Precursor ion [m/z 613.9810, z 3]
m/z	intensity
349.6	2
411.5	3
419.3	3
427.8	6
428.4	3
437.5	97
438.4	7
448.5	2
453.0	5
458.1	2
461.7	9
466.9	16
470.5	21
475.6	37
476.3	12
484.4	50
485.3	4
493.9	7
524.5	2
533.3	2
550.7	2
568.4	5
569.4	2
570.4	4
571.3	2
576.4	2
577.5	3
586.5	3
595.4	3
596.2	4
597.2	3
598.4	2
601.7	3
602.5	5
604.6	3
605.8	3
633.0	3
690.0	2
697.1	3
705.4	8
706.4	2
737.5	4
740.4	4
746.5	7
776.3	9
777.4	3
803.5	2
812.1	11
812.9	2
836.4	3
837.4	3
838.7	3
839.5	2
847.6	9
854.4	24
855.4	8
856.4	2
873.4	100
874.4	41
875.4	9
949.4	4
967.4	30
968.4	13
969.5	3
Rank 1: ETHTSLANLPAEQVMAK (firm, 99%)
Matched intensity: 62%
Protein match: NADH dehydrogenase [ubiquinone] 1 alpha subcomplex subunit 2 (BEMITA_LOCUS5218, A0A9P0A490)
Position in protein: 70-86
Precursor neutral mass: 1838.921 Da
Residues whose order the peaks leave open: E1-A7, Q13-M15
Ions assigned: y8++ (437.5), b9++ (484.4), y5+ (576.4), y6+ (705.4), y6+ M+1 (706.4), b7+ (740.4), y7+ (776.3), y7+ M+1 (777.4), b15++ (812.1), b16++ (847.6), b8+ (854.4), b8+ M+1 (855.4), y8+ (873.4), y8+ M+1 (874.4), b9+ (967.4), b9+ M+1 (968.4)

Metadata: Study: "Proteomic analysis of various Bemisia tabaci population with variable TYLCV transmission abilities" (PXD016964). Source organism: Bemisia tabaci. Conditions of this sample: material: whole adult insects; medium: cotton seedlings. Proteins were digested with trypsin. Analysis was carried out on LTQ Orbitrap Velos. Low-resolution MS/MS; allow 0.5 m/z on fragment masses.